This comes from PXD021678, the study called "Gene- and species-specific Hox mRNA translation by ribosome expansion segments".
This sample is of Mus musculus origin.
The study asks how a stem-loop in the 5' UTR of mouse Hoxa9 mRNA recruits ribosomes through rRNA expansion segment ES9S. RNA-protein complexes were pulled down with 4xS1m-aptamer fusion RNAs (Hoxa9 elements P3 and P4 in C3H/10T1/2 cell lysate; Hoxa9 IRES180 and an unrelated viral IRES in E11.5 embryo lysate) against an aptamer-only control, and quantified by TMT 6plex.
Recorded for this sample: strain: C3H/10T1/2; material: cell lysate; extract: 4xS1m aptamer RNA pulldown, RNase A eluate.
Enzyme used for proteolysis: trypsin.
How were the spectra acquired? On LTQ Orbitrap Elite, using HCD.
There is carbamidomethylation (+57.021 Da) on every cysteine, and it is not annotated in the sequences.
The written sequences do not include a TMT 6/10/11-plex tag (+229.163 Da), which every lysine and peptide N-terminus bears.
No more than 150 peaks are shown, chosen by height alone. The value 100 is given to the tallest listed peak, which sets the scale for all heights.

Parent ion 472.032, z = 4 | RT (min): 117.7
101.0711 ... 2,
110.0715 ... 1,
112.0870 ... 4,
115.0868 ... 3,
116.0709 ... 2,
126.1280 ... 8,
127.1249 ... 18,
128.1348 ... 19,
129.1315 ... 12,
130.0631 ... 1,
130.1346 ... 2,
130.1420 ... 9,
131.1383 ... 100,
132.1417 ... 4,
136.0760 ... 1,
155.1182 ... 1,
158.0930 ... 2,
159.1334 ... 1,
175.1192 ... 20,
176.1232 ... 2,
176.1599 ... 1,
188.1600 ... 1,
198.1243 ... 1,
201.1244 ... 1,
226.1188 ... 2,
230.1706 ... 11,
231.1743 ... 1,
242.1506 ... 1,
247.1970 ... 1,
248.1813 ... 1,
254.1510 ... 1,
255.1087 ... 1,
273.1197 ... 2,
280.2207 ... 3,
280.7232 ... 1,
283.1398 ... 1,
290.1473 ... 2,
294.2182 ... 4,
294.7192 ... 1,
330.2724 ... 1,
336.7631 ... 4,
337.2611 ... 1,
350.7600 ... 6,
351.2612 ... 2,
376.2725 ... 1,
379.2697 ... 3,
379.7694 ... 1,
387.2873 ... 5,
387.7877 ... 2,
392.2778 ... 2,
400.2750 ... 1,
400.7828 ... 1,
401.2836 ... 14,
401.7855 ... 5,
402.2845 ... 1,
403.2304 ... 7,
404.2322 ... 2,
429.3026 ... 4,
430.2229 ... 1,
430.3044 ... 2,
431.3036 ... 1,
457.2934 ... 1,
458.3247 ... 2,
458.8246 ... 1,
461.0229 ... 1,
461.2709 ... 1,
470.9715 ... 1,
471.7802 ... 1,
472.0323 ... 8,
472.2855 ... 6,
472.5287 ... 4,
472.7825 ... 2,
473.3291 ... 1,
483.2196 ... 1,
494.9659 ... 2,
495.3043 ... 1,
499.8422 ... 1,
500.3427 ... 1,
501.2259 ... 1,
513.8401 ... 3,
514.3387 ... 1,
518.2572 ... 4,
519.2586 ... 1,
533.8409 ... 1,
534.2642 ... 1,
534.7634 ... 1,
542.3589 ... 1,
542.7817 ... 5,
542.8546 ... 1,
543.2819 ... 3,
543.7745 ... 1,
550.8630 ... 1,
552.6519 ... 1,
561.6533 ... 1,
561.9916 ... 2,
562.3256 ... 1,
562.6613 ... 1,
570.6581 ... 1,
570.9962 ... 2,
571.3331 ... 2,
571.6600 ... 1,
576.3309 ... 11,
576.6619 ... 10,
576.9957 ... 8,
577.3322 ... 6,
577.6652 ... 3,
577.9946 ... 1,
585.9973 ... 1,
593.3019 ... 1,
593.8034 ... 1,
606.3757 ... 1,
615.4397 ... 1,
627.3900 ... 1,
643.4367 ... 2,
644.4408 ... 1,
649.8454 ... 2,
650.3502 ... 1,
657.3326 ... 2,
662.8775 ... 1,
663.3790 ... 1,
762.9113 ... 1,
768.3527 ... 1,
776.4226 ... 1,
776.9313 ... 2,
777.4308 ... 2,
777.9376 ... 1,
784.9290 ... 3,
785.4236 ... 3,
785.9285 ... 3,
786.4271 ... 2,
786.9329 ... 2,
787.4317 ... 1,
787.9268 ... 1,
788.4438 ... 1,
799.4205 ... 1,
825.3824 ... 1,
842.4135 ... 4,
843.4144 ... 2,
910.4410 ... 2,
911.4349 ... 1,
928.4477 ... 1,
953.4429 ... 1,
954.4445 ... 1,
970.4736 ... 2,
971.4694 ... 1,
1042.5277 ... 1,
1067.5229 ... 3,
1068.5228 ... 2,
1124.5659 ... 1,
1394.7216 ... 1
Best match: KLTPQGQRDLDR, probability 99%
Modified residues: only the fixed ones | Monoisotopic mass: 1884.0947 Da | Cleavages seen: 9 of 11 | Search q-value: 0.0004 | Species: Mus musculus | Precursor neutral mass: 1884.099 Da | Residues whose order the peaks leave open: P4-Q5, G6-Q7
Peak identities: 131.1383: reporter | 175.1192: y1 | 128.1348: reporter | 127.1249: reporter | 401.2836: b3++ | 129.1315: reporter | 230.1706: tag ion | 130.1420: reporter | 472.0323: precursor++++ | 126.1280: reporter | 403.2304: y3 | 350.7600: b2++ | 472.2855: precursor++++ M+1 | 401.7855: b3++ M+1 | 542.7817: y9++ | 518.2572: y4 | 132.1417: reporter M+1 | 112.0870: R-NH3 immonium | 294.2182: b1++ | 842.4135: y7-NH3 | 543.2819: y9++ M+1 | 1067.5229: y9-NH3 | 513.8401: b5++ | 130.1346: reporter | 226.1188: internal-PQ | 657.3326: y5-NH3 | 649.8454: y11++ | 1068.5228: y9-NH3 M+1 | 494.9659: b9+++ | 290.1473: y2 | 970.4736: y8-NH3 | 392.2778: b3-H2O++ | 351.2612: b2++ M+1 | 843.4144: y7-NH3 M+1 | 404.2322: y3 M+1 | 158.0930: y1-NH3 | 273.1197: y2-NH3 | 101.0711: Q immonium | 176.1232: y1 M+1 | 514.3387: b5++ M+1 | 534.2642: y9-NH3++ | 495.3043: b9+++ M+1 | 198.1243: internal-PQ-CO | 402.2845: b3++ M+2 | 650.3502: y11++ M+1 | 294.7192: b1++ M+1 | 231.1743: tag ion M+1 | 430.2229: y7++ | 283.1398: internal-PQG | 593.3019: y10++ | 534.7634: y9-NH3++ M+1 | 533.8409: b6-NH3++ | 501.2259: y4-NH3 | 606.3757: b7++ | 519.2586: y4 M+1 | 593.8034: y10++ M+1 | 971.4694: y8-NH3 M+1